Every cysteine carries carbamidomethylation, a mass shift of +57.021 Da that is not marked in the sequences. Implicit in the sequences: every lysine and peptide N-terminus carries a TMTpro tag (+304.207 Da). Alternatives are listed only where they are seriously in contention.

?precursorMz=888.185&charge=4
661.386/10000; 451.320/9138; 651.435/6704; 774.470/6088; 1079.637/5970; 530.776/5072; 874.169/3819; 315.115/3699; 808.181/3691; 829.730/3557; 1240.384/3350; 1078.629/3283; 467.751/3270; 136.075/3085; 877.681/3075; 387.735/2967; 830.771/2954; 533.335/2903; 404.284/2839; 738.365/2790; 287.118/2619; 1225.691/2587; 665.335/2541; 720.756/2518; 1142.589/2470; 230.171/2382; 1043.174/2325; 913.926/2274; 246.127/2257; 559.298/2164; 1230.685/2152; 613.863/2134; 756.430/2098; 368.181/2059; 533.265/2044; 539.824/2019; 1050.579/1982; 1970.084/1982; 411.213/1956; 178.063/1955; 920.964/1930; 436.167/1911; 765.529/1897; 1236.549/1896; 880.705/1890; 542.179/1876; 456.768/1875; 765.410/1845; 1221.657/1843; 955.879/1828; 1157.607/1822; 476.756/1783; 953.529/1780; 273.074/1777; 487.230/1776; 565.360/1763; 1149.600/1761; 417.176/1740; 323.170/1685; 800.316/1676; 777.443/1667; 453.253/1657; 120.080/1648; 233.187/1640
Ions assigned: Imm-F 120.08 | Imm-Y 136.08 | int. PGC 315.12 | b1 404.28 | int. CQF 436.17 | y1 451.32 | b2 533.34 | y7++ 539.82 | y3 651.44 | b3 661.39 | b4 774.47 | y7 1078.63 | b8 1149.60 | y8 1225.69
Putative peptide: VEQLCSGAAYCQFM[+15.9949]DMLFPGCISLK
Estimated probability: 0.50
Close rivals: VEQLCSGAAYCQFMDM[+15.9949]LFPGCISLK, 0.40
Positional isomers that this scan does not fully resolve.
Species: Homo sapiens

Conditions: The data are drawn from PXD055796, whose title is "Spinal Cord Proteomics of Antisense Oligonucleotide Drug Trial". organism=Homo sapiens. The proteins had been digested by trypsin. MS2 spectra: HCD, acquired on Orbitrap Astral.